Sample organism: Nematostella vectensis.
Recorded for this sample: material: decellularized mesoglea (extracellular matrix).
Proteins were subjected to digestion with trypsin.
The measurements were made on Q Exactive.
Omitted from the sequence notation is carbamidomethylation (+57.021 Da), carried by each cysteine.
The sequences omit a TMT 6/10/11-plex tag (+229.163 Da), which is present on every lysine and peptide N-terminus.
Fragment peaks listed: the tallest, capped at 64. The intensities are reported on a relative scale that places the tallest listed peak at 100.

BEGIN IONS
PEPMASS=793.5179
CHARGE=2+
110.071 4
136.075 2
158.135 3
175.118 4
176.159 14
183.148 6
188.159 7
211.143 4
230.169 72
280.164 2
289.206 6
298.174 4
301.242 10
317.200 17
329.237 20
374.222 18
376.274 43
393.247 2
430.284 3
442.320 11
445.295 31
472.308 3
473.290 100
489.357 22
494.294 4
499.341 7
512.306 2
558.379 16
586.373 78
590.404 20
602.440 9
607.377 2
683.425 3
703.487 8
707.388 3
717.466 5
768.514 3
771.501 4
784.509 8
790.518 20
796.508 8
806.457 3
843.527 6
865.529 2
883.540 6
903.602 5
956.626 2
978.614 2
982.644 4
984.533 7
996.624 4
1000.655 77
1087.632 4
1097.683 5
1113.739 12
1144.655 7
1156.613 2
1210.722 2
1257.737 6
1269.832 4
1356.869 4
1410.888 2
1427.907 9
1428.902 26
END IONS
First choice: SGVIPISLTLK
How sure: 99%
Not ruled out: none in contention
PTMs: only the fixed ones
Calculated mass: 1585.0220 Da
Mass error: -0.5 ppm
Protein's organism: Nematostella vectensis
Observed mass: 1585.021 Da
Peaks accounted for: 183.148 IP-CO internal, 211.143 IP internal, 230.169 tag ion, 280.164 PIS-H2O internal, 289.206 a1, 298.174 PIS internal, 317.200 b1, 374.222 b2, 376.274 y1, 445.295 a3, 473.290 b3, 489.357 y2, 512.306 PISLT internal, 558.379 a4, 586.373 b4, 590.404 y3, 683.425 b5, 703.487 y4, 768.514 a6, 784.509 parent-H2O++, 790.518 y5, 796.508 b6, 865.529 b7-H2O, 883.540 b7, 903.602 y6, 978.614 b8-H2O, 982.644 y7-H2O, 996.624 b8, 1000.655 y7, 1113.739 y8, 1269.832 y10